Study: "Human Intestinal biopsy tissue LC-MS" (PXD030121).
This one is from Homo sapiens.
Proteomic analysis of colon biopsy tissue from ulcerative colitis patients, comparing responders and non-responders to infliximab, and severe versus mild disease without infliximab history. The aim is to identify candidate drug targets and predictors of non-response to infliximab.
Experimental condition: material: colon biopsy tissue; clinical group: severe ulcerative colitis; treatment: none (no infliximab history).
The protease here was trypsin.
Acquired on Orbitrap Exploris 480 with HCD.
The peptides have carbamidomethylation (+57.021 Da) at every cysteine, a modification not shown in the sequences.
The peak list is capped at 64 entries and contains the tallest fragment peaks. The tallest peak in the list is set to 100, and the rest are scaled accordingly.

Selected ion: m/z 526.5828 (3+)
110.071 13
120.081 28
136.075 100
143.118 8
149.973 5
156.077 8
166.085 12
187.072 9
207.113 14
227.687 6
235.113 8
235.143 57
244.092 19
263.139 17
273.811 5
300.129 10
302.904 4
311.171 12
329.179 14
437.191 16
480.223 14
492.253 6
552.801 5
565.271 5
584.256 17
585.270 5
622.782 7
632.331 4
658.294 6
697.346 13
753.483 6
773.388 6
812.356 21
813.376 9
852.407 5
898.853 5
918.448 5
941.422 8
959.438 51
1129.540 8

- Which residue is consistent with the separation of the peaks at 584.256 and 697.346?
  The spacing comes out at 113.090. That corresponds to leucine or isoleucine (L/I), residue mass 113.084.

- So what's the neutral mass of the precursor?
  By the relation M = (m/z − 1.00728) × 3, M is 1576.727 Da.

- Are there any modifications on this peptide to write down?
  No, none.

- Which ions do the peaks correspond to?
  {"156.077": "y1", "300.129": "y3", "437.191": "y4", "584.256": "y5", "697.346": "y6", "812.356": "y7", "959.438": "y8", "480.223": "y8++", "1129.540": "y10", "565.271": "y10++", "622.782": "y11++", "658.294": "y12++", "263.139": "b2", "941.422": "y8-H2O", "235.143": "a2", "187.072": "int. AD", "244.092": "int. ADG", "110.071": "imm H", "120.081": "imm F", "136.075": "imm Y"}

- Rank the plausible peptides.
  - VYADGIFDLFHSGH, probability 0.99

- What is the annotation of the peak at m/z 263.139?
  At m/z 263.139 the ion is b2, which denotes the first 2 residues (VY), charge 1+.

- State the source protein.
  Choline-phosphate cytidylyltransferase A (PCYT1A, P49585), residues 79 to 92 (not unique: other genes encoding it, 1).